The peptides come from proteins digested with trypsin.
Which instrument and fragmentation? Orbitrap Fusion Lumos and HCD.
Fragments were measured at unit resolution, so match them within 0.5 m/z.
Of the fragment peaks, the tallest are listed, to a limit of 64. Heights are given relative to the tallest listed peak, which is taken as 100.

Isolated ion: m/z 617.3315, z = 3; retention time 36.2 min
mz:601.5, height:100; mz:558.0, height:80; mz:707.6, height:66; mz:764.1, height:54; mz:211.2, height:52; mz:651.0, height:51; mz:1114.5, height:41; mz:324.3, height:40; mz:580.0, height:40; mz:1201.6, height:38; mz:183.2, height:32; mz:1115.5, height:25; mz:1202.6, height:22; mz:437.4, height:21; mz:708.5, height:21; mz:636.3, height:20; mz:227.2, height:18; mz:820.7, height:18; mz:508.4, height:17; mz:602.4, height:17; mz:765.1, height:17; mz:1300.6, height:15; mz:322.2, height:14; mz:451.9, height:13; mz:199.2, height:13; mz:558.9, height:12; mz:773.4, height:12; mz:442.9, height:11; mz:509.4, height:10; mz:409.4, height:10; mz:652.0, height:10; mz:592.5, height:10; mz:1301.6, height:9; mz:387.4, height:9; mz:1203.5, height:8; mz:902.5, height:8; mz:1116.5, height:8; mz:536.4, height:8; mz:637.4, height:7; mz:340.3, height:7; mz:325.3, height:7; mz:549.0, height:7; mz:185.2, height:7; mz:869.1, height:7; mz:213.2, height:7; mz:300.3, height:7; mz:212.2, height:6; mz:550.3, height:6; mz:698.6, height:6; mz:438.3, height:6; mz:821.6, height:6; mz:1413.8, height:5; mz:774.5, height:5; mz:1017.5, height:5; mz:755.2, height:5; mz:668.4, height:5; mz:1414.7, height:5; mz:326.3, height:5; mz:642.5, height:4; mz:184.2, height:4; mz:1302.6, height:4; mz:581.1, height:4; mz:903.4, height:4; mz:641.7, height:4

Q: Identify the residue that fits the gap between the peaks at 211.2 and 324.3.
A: It works out to 113.1, which fits leucine or isoleucine (L/I) (residue mass 113.1).

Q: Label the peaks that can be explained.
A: y2 +FR = 322.2, y4 +GE = 508.4, y5 +Q = 636.3, y6 +H = 773.4, y6++ = 387.4, y7 +E = 902.5, y7++ = 451.9, y8 +D = 1017.5, y9 +P = 1114.5, y9++ = 558.0, y10 +S = 1201.6, y10++ = 601.5, y11 +V = 1300.6, y11++ = 651.0, y12 +L = 1413.8, y12++ = 707.6, y13++ +I = 764.1, y14++ +L = 820.7, y15++ +P = 869.1, y15+++ = 580.0, b2 +IP = 211.2, b3 +L = 324.3, b4 +I = 437.4, b5 +L = 550.3, y10-H2O++ = 592.5, a2 = 183.2, a4 = 409.4, b4 isotope = 438.3, y5 isotope = 637.4, y6 isotope = 774.5, y7 isotope = 903.4, y9 isotope = 1115.5, y10 isotope = 1202.6, y11 isotope = 1301.6, y12 isotope = 1414.7

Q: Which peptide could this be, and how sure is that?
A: IPLILVSPDEHQGEFR [0.99]

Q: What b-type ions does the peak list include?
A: b2, b3, b4 and b5.

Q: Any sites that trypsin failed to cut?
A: None present.

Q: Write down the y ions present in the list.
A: y2, y4, y5, y6, y7, y8, y9, y10, y11, y12, y13, y14 and y15.

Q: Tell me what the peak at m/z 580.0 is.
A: The peak at m/z 580.0 belongs to y15+++, i.e. the last 15 residues (PLILVSPDEHQGEFR), charge 3+.